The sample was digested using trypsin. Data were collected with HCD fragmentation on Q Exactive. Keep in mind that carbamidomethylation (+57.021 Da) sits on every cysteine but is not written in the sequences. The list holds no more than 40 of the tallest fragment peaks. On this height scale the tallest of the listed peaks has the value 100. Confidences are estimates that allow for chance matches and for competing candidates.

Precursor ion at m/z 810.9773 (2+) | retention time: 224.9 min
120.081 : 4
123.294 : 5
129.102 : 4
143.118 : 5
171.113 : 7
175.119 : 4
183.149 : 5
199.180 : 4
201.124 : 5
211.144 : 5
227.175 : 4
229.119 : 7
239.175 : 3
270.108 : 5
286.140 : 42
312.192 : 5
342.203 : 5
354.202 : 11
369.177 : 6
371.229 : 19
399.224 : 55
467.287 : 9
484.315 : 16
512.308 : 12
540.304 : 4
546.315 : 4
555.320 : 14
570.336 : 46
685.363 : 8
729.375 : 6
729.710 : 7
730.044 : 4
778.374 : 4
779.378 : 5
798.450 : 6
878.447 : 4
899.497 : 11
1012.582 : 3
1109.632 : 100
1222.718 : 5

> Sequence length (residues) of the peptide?
It has 15 residues.

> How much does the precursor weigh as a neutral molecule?
The m/z less the proton mass (1.00728), all multiplied by 2, is 1619.940 Da.

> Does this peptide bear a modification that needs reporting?
The answer is no.

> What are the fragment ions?
y1 +R 175.119 | y5 570.336 | y6 +D 685.363 | y7 +I 798.450 | y8 +T 899.497 | y9 +L 1012.582 | y10 +P 1109.632 | y10²⁺ 555.320 | y11 +L 1222.718 | b2 +GI 171.113 | b3 +D 286.140 | b4 +L 399.224 | b5 +L 512.308 | y10-H2O²⁺ 546.315 | a2 143.118 | a4 371.229 | a5 484.315 | LP-CO internal 183.149 | LL-CO internal 199.180 | ID-CO internal 201.124 | LP internal 211.144 | LL internal 227.175 | ID internal 229.119 | PLT internal 312.192 | IDL internal 342.203 | PLTID internal 540.304

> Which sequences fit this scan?
GIDLLPLTIDPLQGR
Estimated probability: 90%